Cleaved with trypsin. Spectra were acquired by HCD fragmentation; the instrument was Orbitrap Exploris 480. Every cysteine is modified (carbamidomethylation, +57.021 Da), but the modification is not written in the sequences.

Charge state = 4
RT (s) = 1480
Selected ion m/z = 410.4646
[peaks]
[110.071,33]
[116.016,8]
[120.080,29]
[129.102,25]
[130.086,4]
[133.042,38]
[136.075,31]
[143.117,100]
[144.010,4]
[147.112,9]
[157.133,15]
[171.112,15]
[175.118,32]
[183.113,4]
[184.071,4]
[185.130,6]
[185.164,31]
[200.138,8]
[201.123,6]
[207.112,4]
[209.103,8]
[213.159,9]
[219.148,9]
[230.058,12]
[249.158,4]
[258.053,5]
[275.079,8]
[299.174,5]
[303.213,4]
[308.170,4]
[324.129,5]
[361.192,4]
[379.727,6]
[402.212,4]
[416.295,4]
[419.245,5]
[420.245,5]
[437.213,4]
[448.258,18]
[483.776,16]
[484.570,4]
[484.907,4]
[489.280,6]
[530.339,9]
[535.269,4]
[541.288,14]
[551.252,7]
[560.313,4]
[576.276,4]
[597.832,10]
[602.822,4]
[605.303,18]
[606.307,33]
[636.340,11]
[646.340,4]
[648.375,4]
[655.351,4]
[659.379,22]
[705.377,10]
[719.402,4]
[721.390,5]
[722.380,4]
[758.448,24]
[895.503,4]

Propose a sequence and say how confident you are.
1. GLCNLDAHVENLKR: high

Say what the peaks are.
110.071 is immonium H | 133.042 is immonium C(cam) | 143.117 is a2 | 171.112 is b2 | 175.118 is y1 | 200.138 is y3-NH3^2+ | 209.103 is internal-AH | 275.079 is internal-CN | 299.174 is y7^3+ | 303.213 is y2 | 308.170 is internal-AHV | 324.129 is internal-DAH | 361.192 is y9^3+ | 379.727 is y6^2+ | 416.295 is y3 | 437.213 is internal-LDAH | 448.258 is y7^2+ | 483.776 is y8^2+ | 530.339 is y4 | 541.288 is y9^2+ | 597.832 is y10^2+ | 646.340 is y11-NH3^2+ | 659.379 is y5 | 758.448 is y6 | 895.503 is y7

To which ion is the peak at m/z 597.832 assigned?
The signal at m/z 597.832 is annotated y10^2+: the last 10 residues (LDAHVENLKR), charge 2+.

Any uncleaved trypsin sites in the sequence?
Cleavage was missed after K13, for a total of 1.